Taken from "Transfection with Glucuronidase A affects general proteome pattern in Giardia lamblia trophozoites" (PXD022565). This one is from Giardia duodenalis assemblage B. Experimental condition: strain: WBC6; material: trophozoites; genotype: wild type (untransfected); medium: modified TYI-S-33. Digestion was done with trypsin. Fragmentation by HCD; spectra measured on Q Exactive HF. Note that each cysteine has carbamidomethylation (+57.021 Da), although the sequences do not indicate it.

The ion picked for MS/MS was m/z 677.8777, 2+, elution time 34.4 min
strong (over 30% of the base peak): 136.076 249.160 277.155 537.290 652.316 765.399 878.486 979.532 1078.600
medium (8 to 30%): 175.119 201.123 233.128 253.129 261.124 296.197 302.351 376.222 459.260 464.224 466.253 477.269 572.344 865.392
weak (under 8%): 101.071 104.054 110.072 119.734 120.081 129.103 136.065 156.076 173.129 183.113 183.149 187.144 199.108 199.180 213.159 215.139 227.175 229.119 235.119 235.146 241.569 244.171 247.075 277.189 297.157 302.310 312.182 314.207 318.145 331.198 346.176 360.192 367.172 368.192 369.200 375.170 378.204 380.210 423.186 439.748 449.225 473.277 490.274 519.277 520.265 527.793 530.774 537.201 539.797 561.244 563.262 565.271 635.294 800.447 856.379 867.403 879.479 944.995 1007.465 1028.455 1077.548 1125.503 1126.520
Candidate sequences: {"YIVTIIDAPGHR": "99%"}
Modifications: none | Chemical formula: C62H99N17O17 | Monoisotopic mass: 1353.7405 Da | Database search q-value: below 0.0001 | Protein match: Elongation factor 1-alpha (QR46_4633, A0A132NMZ1)
Fragment ions: 249.160 a2, 277.155 b2, 537.290 y5, 765.399 y7, 979.532 y9, 136.076 imm(Y), 1078.600 y10, 652.316 y6, 878.486 y8, 459.260 b4-H2O, 201.123 int(VT), 466.253 y4, 175.119 y1, 477.269 b4, 296.197 int(IVT-H2O), 376.222 b3, 572.344 b5-H2O, 215.139 int(TI), 187.144 int(TI-CO), 173.129 int(VT-CO), 183.113 int(VT-H2O), 314.207 int(IVT), 229.119 int(ID), 110.072 imm(H), 490.274 y9++, 199.180 int(II-CO), 439.748 y8++, 227.175 int(II), 520.265 y5-NH3, 318.145 y6-NH3++, 800.447 b7-H2O, 449.225 y4-NH3, 539.797 y10++, 635.294 y6-NH3, 213.159 int(IV), 312.182 y2, 369.200 y3